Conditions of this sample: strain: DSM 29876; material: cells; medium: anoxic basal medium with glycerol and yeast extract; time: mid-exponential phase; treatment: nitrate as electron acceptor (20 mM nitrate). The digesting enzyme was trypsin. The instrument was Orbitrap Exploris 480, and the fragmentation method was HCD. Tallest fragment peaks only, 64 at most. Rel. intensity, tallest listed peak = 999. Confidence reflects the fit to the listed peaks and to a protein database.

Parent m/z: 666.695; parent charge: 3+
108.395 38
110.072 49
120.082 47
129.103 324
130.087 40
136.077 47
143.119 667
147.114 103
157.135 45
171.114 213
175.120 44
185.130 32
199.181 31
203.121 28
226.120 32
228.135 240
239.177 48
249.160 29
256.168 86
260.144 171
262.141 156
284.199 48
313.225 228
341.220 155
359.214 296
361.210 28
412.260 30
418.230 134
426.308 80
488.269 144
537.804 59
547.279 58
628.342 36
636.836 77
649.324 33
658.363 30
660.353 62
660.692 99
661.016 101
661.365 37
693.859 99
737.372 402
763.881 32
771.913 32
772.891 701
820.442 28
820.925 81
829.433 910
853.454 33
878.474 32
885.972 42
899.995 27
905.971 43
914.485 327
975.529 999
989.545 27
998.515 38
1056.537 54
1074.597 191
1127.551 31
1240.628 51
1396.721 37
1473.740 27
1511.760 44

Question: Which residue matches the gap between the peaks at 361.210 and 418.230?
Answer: The match is glycine (G): gap 57.020, residue mass 57.021.

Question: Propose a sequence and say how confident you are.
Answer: GIGILASNGGNIRDLEGVDK [99%]

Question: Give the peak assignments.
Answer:
| m/z | ion |
|---|---|
| 147.11 | y1+ |
| 262.14 | y2+ |
| 361.21 | y3+ |
| 418.23 | y4+ |
| 547.28 | y5+ |
| 660.35 | y6+ |
| 636.84 | y12++ |
| 693.86 | y13++ |
| 1473.74 | y14+ |
| 737.37 | y14++ |
| 772.89 | y15++ |
| 829.43 | y16++ |
| 885.97 | y17++ |
| 914.49 | y18++ |
| 171.11 | b2+ |
| 228.14 | b3+ |
| 341.22 | b4+ |
| 129.10 | y1-H2O+ |
| 130.09 | y1-NH3+ |
| 763.88 | y15-H2O++ |
| 820.93 | y16-NH3++ |
| 905.97 | y18-NH3++ |
| 143.12 | a2+ |
| 313.23 | a4+ |
| 660.69 | prec-H2O+++ |
| 661.02 | prec-NH3+++ |
| 157.14 | internal LA-CO |
| 185.13 | internal LA |
| 284.20 | internal IGI |
Likely interfering peptide: MKVPSFELQVR/2 at m/z 667.37, with y1+ 175.12, b2+ 260.14, b3+ 359.21, y7+ 878.47, y8+ 975.53, y9+ 1074.60